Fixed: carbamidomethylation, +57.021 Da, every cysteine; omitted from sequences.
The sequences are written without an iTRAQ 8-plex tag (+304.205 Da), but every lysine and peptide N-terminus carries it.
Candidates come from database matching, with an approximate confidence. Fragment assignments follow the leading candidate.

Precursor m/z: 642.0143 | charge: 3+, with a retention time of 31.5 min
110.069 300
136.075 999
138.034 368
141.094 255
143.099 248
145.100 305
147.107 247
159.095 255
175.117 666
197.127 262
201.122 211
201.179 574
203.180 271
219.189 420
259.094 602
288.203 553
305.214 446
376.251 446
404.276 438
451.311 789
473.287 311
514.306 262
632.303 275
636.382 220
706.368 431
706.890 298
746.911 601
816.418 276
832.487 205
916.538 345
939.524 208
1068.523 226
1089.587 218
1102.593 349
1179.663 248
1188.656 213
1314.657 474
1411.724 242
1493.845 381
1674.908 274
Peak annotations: {"imm Y": 136.075, "y1": 175.117, "tag ion": 305.214, "b5²⁺": 473.287, "y5": 632.303, "y7": 816.418, "b4": 832.487, "b7": 1179.663}
Proposed sequence: REELLYALQEAER
Confidence: 99%
Runners-up: none
PTMs: only the fixed ones
Elemental formula: C77[13C]7H138N23[15N]O27
Calculated monoisotopic mass: 1923.0368 Da
Explained intensity: 23%
Backbone bonds with an ion: 6 of 12
Residues the ladder does not order: R1-L4, Q9-E12

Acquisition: The sample originates from Arachis hypogaea. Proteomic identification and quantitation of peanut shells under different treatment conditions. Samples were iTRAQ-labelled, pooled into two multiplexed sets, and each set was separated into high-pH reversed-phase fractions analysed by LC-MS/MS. The sample: run type: fraction series; material: shell; extract: high-pH reversed-phase peptide fraction; itraq channels: mixed treatment conditions. Proteins were proteolysed with trypsin. Tandem mass spectra were obtained on TripleTOF 5600.